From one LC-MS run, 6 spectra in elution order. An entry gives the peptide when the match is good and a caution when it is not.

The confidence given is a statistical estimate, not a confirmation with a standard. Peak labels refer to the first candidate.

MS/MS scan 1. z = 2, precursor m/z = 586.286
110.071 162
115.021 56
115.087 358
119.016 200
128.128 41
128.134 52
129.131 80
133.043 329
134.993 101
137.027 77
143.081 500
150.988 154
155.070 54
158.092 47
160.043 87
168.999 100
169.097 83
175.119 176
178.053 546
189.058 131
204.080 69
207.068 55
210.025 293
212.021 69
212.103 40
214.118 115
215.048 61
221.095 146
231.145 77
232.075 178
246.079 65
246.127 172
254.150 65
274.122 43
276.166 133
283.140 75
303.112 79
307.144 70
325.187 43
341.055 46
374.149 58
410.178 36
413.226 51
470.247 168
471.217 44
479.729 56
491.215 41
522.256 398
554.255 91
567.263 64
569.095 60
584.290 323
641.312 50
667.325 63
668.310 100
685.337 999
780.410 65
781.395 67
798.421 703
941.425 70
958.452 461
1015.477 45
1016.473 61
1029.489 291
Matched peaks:
* 175.119 = y1
* 276.166 = y2
* 413.226 = y3
* 470.247 = y4
* 584.290 = y5
* 685.337 = y6
* 798.421 = y7
* 958.452 = y8
* 479.729 = y8^2+
* 1029.489 = y9
* 143.081 = b2
* 214.118 = b3
* 374.149 = b4
* 158.092 = y1-17
* 567.263 = y5-17
* 667.325 = y6-18
* 668.310 = y6-17
* 780.410 = y7-18
* 781.395 = y7-17
* 941.425 = y8-17
* 471.217 = y8-17^2+
* 115.087 = a2
* 204.080 = int AC(cam)-28
* 232.075 = int AC(cam)
* 246.127 = int C(cam)L-28
* 274.122 = int C(cam)L
* 303.112 = int AAC(cam)
* 410.178 = int TNGH
* 110.071 = imm(H)
* 133.043 = imm(C(cam))
Likeliest peptide: AAAC(cam)LTNGHTR
Confidence: confident
Intensity explained: 62%
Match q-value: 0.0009
Measured neutral mass: 1170.557 Da

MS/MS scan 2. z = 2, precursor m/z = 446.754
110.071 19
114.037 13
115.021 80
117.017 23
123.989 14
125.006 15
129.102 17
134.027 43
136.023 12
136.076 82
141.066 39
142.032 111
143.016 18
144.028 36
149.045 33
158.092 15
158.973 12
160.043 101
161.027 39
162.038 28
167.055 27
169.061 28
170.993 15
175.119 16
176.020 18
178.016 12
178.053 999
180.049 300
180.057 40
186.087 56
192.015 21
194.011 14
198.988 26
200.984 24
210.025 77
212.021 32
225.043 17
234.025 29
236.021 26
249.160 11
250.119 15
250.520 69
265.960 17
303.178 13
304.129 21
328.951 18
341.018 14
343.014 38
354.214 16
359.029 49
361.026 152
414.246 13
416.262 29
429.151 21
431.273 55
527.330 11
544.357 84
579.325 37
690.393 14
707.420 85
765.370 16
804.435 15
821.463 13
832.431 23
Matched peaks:
* 431.273 = y3
* 544.357 = y4
* 707.420 = y5
* 354.214 = y5^2+
* 821.463 = y6
* 186.087 = b2
* 129.102 = y1-18
* 414.246 = y3-17
* 527.330 = y4-17
* 690.393 = y5-17
* 804.435 = y6-17
* 169.061 = b2-17
* 158.092 = a2
* 136.076 = imm(Y)
Likeliest peptide: ANYLQRK
Confidence: fairly confident
Intensity explained: 15%
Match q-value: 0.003
Measured neutral mass: 891.493 Da

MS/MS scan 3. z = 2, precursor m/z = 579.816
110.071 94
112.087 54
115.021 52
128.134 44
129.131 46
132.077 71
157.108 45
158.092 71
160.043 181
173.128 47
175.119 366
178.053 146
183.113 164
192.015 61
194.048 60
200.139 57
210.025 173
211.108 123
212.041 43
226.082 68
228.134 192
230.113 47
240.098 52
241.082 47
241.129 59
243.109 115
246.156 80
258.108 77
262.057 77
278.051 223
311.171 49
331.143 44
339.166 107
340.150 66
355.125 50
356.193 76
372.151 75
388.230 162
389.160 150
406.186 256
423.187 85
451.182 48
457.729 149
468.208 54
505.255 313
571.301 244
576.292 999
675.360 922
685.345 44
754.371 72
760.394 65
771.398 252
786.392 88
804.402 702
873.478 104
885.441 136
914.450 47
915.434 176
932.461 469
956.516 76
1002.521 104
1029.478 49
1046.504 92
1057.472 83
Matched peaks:
* 175.119 = y1
* 388.230 = y3
* 760.394 = y7
* 873.478 = y8
* 1002.521 = y9
* 771.398 = b7
* 885.441 = b8
* 157.108 = y1-18
* 158.092 = y1-17
* 754.371 = b7-17
* 571.301 = prec-17^2+
* 112.087 = imm(R-17)
Likeliest peptide: RELGSLDNVR
Confidence: confident
Intensity explained: 18%
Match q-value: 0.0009
Measured neutral mass: 1157.617 Da
Looks chimeric with: LNQEVAVC(cam)AR (2+, m/z 580.30): b2 228.134, y2 246.156, b3 356.193, y3 406.186, y4 505.255, y5 576.292, y6 675.360, y7 804.402, y8 932.461, y9 1046.504

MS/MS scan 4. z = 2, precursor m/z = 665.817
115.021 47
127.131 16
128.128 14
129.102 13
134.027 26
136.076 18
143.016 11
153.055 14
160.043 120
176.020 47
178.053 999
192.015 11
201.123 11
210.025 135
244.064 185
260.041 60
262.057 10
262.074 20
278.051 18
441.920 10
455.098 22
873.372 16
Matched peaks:
* 873.372 = y7
* 201.123 = a2
* 136.076 = imm(Y)
Likeliest peptide: DITKFDDGTYR
Confidence: tentative
Measured neutral mass: 1329.619 Da

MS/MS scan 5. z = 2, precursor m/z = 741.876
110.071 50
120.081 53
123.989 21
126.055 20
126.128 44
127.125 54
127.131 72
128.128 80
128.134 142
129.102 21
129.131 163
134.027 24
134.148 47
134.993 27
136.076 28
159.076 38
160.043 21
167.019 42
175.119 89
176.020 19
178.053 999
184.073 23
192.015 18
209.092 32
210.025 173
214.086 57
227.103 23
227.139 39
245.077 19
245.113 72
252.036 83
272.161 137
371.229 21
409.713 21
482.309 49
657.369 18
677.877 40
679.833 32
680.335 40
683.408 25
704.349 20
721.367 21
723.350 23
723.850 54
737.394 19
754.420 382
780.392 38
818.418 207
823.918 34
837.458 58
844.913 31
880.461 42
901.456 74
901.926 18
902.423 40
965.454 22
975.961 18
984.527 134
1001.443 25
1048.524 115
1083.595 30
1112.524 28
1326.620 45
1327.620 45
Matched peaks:
* 175.119 = y1
* 721.367 = y6
* 818.418 = y7
* 409.713 = y7^2+
* 965.454 = y8
* 1112.524 = y9
* 159.076 = b2
* 272.161 = b3
* 371.229 = b4
* 657.369 = y6-64
* 754.420 = y7-64
* 901.456 = y8-64
* 1048.524 = y9-64
* 120.081 = imm(F)
Likeliest peptide: TGLVFM(ox)PGTIQM(ox)R
Confidence: fairly confident
Intensity explained: 27%
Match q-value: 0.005
Measured neutral mass: 1481.737 Da

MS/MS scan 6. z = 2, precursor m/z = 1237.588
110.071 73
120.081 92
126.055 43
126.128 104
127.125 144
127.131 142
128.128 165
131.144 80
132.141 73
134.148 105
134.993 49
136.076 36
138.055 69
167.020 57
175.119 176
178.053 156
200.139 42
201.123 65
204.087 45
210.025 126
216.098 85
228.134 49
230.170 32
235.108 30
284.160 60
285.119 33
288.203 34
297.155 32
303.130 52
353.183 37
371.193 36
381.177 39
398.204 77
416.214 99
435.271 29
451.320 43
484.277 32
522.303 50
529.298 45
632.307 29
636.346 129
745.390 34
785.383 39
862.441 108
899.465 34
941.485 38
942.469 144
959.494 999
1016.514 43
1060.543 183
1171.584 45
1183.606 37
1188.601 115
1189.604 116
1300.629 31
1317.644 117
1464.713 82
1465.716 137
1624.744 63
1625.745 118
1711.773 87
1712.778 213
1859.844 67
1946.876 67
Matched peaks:
* 175.119 = y1
* 288.203 = y2
* 435.271 = y3
* 522.303 = y4
* 636.346 = y5
* 862.441 = y7
* 959.494 = y8
* 1060.543 = y9
* 1188.601 = y10
* 1317.644 = y11
* 1464.713 = y12
* 1624.744 = y13
* 1711.773 = y14
* 201.123 = b2
* 416.214 = b4
* 529.298 = b5
* 941.485 = y8-18
* 942.469 = y8-17
* 1171.584 = y10-17
* 284.160 = b3-18
* 398.204 = b4-18
* 745.390 = b7-18
* 200.139 = int NL-28
* 216.098 = int TN
* 228.134 = int NL
* 235.108 = int SF
* 285.119 = int STN-18
* 303.130 = int STN
* 120.081 = imm(F)
* 1189.604 = y10 M+1
* 1465.716 = y12 M+1
* 1625.745 = y13 M+1
Likeliest peptide: LSTNLSFSC(cam)FEQTPPENSFLR
Confidence: confident
Intensity explained: 61%
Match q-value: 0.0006
Measured neutral mass: 2473.161 Da

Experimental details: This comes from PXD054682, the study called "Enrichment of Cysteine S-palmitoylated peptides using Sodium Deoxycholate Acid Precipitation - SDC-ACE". Species listed for the study: Acyrthosiphon pisum and Mus musculus. Recorded for this sample: material: tissue membrane protein fraction (pooled TMT mix of six tissues); tmt channels: kidney, heart, brain, liver, brown adipose tissue, white adipose tissue (2 replicates each), tissue mixture; extract: SDC-ACE enriched de-palmitoylated peptides; method: TMTpro labelling, high pH RP fractionation, Orbitrap Exploris 480, HCD; fraction: high pH fraction 01. Digestion protease: trypsin. Note that fragmentation was by HCD.